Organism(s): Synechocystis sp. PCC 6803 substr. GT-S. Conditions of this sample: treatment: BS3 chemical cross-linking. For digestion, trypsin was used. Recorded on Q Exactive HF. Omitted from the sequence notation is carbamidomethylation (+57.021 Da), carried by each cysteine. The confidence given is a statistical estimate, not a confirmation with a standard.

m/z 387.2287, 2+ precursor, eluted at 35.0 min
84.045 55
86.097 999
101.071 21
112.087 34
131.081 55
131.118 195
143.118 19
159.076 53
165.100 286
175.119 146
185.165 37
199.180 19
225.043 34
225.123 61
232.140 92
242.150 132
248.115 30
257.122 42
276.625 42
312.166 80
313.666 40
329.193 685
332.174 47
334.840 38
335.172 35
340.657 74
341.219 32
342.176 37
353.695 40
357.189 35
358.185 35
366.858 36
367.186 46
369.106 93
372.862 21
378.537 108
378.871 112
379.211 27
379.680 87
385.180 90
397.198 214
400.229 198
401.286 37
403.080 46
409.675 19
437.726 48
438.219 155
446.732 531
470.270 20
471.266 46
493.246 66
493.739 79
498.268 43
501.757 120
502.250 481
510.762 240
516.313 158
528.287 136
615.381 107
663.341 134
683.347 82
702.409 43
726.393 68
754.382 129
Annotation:
y1 +R: 175.119
y3 +LI: 401.286
y4 +D: 516.313
y5 +V: 615.381
y6 +S: 702.409
b2 +AS: 159.076
a2: 131.081
imm(L/I): 86.097
imm(R-17): 112.087
Best hit: ASVDLIR [confident, 99%]
Calculated monoisotopic mass: 772.4443 Da | Precursor mass error: -1.9 ppm | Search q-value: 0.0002 | From protein: GumB protein (gumB, P73198) | Position in protein: 427-433 | Organism: Synechocystis sp. | Observed mass: 772.443 Da | Residues the ladder does not order: none